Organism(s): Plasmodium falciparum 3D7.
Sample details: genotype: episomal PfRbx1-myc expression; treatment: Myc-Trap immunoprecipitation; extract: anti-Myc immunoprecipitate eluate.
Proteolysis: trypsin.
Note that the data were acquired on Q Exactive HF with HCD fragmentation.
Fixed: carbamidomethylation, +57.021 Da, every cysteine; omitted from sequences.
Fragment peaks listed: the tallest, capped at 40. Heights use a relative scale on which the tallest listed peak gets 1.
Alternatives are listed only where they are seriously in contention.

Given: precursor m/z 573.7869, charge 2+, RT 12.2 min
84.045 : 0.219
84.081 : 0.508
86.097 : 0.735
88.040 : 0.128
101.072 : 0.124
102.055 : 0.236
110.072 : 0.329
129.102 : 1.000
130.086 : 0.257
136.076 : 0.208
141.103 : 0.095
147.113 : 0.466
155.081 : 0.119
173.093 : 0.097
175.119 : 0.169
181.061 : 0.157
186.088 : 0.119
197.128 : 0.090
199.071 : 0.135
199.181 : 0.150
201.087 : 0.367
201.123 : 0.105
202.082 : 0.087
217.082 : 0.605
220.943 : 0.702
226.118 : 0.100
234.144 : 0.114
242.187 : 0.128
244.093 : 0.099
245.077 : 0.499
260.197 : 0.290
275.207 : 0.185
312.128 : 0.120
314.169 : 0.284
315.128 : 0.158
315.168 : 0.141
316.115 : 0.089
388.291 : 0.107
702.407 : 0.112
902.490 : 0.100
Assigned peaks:
84.045 → imm(E-H2O)
84.081 → imm(K-NH3)
86.097 → imm(L/I)
88.040 → a(1)+
102.055 → imm(E)
129.102 → y(1)-H2O+
130.086 → y(1)-NH3+
147.113 → y(1)+
217.082 → a(2)+
245.077 → b(2)+
275.207 → y(2)+
314.169 → internal AEL
315.128 → internal AEN
316.115 → b(3)+
388.291 → y(3)+
702.407 → y(6)+
902.490 → y(8)+
Potential peptides:
* DEAENAELKK (0.99)
Modified residues: none | Formula: C47H79N13O20 | Calculated monoisotopic mass: 1145.5564 Da | Order taken from the database: D1-E2, N5-E7